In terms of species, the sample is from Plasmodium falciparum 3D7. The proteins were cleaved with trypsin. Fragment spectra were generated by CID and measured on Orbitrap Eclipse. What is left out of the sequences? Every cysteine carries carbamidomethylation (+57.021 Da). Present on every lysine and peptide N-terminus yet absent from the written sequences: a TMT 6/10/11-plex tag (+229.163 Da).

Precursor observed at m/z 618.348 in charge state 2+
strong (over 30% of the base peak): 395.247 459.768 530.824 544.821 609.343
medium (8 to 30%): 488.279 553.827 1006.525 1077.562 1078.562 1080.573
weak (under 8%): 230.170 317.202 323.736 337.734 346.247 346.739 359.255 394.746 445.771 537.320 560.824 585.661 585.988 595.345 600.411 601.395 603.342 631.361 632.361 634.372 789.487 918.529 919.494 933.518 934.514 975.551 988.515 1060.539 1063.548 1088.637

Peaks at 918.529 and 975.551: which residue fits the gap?
Peak-to-peak difference 57.022; matches glycine (G), residue mass 57.021.

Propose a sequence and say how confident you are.
  SKDEGLE: very likely

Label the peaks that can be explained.
230.17,intact tag
317.20,b1
459.77,b4(2+)
488.28,b5(2+)
544.82,b6(2+)
609.34,prec-18(2+)
789.49,b3
918.53,b4
919.49,y6
975.55,b5
1088.64,b6